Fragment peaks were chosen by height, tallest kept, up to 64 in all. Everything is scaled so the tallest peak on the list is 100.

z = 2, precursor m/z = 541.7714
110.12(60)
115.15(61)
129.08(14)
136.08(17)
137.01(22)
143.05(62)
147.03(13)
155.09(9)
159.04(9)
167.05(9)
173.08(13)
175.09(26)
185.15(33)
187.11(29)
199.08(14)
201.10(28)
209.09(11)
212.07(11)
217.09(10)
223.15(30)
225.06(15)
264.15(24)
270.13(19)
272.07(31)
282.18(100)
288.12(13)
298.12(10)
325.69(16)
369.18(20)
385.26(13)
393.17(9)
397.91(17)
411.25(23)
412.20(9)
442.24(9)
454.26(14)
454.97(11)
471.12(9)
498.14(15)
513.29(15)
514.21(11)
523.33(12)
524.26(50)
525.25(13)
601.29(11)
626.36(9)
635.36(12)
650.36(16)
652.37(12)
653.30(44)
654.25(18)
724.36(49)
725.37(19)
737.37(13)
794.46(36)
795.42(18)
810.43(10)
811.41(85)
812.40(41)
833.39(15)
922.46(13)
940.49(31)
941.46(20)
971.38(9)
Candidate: AAESAEIEPR[Label:13C(6)15N(4)]
Reliability: high, 99%
Mods: a heavy SILAC label on R10
Bond coverage: 8 of 9
From protein: E3 ubiquitin-protein ligase RAD18 (RAD18, Q9NS91)
Position in protein: 480-489
Precursor neutral mass: 1081.528 Da
Order taken from the database: none
Ions assigned:
ion	m/z
a2	115.15
b2	143.05
y1-H2O	167.05
y1	185.15
y2-H2O	264.15
b3	272.07
y2	282.18
y3-H2O	393.17
y3	411.25
y4	524.26
y4 iso1	525.25
y5-H2O	635.36
y5	653.30
y6	724.36
y6 iso1	725.37
y7	811.41
y7 iso1	812.40
y8-H2O	922.46
y8	940.49
y8 iso1	941.46

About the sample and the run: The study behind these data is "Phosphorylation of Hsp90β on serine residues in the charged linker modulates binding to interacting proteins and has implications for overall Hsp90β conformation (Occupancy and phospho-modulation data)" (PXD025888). The sample comes from Homo sapiens. The instrument in this experiment was Orbitrap Fusion. Fragment m/z values are accurate only to about 0.5.